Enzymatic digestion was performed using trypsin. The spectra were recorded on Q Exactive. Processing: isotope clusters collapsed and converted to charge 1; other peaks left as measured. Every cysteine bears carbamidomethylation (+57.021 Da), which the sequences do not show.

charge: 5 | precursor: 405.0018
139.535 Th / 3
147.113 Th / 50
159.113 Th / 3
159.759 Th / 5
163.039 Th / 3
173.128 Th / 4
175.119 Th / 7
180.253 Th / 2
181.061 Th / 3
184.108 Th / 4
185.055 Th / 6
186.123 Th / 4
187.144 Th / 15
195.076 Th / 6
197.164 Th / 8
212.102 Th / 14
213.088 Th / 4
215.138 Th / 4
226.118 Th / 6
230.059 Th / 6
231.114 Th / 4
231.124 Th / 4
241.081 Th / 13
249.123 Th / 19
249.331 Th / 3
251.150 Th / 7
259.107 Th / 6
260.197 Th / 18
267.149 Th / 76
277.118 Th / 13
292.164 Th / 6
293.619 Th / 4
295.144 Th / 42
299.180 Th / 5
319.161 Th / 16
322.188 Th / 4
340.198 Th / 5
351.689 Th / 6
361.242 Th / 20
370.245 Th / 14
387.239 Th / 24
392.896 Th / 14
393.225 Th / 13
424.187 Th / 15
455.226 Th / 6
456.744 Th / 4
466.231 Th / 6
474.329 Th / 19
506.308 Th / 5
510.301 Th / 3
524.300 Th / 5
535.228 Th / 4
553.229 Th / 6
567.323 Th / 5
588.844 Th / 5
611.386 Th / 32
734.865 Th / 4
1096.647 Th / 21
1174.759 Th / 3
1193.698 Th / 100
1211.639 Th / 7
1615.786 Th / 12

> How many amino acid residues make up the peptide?
16 amino acid residues.

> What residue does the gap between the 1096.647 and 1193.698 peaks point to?
The gap comes to 97.051. The residue that fits is proline (P), residue mass 97.053.

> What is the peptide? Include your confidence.
FFEECDPNKDKHITLK (confidence 99%)

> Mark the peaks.
y1: 147.113
int PN-CO: 184.108
int IT-CO: 187.144
int PN: 212.102
int DP: 213.088
int IT: 215.138
int FE-CO: 249.123
int HI: 251.150
int FE-H2O: 259.107
y2: 260.197
a2: 267.149
int FE: 277.118
b2: 295.144
int PNK: 340.198
y3: 361.242
y6 2+: 370.245
b3: 424.187
int DPNK: 455.226
y4: 474.329
b4: 553.229
y10-NH3 2+: 588.844
y5: 611.386
y9: 1096.647
y10: 1193.698

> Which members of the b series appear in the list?
b2, b3 and b4.

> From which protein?
SPARC-like protein 1 (SPARCL1, Q14515), residues 630 to 645.

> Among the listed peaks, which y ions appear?
y1, y2, y3, y4, y5, y6, y9 and y10.